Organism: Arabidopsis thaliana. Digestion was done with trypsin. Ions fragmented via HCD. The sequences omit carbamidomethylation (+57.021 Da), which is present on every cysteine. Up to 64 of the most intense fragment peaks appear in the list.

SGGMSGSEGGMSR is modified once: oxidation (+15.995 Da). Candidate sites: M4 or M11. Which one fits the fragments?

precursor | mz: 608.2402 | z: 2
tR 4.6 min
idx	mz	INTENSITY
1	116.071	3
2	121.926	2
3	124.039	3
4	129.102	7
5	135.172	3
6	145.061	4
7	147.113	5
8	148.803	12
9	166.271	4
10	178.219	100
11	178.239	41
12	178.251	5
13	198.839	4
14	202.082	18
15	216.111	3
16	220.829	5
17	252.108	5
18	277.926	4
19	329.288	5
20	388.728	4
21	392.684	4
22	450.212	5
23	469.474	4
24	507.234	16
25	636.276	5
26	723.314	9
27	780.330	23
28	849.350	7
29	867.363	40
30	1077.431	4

Answer: M4 (SGGM(+15.99)SGSEGGMSR). The observation of y5 at 507.234, y8 at 780.330 and y9 at 867.363 is consistent with M4 and inconsistent with M11.

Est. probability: 0.99
Explained peaks: 145.061 = b2, 202.082 = b3, 450.212 = y4, 507.234 = y5, 636.276 = y6, 723.314 = y7, 780.330 = y8, 849.350 = y9-H2O, 867.363 = y9